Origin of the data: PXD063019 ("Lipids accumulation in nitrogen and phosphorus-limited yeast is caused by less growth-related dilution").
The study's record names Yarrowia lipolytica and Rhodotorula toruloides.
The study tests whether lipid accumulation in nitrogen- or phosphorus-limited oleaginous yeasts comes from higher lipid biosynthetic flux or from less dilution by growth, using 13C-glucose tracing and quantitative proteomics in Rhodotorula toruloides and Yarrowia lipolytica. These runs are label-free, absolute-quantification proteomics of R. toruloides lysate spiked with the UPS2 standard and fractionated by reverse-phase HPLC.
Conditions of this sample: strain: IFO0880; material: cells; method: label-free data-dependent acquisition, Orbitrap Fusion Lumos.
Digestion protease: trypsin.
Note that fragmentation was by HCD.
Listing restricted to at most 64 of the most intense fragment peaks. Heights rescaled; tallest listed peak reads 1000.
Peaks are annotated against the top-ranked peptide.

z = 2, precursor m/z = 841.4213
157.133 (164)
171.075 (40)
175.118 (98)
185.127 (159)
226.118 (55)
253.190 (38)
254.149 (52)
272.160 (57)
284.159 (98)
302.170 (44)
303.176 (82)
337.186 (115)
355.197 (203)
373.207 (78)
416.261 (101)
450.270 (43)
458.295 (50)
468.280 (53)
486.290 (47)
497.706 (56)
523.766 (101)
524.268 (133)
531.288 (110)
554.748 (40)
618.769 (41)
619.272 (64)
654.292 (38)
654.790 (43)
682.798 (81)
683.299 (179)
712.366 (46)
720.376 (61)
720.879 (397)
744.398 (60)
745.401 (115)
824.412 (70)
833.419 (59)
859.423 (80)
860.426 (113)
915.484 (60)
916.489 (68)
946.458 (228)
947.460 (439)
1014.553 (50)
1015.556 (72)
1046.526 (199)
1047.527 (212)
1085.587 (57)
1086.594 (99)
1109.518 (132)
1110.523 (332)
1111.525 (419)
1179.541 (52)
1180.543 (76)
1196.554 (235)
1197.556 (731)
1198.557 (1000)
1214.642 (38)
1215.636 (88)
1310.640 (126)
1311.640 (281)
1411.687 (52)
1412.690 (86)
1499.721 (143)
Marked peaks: 175.12: y1 +R; 303.18: y2 +Q; 416.26: y3 +L; 531.29: y4 +D; 744.40: y6 +NV; 859.42: y7 +D; 946.46: y8 +S; 1109.52: y9 +Y; 1196.55: y10 +S; 185.13: b2 +AL; 272.16: b3 +S; 373.21: b4 +T; 486.29: b5 +L; 254.15: b3-H2O; 355.20: b4-H2O; 468.28: b5-H2O; 157.13: a2; 458.30: a5; 284.16: internal LST-H2O; 302.17: internal LST
Assignment: ALSTLSYSDNVDLQR 99%
PTMs: none
Molecular formula: C71H116N20O27
Theoretical neutral mass: 1680.8319 Da
Precursor error: -2.3 ppm
Order taken from the database: A1-L2, N10-V11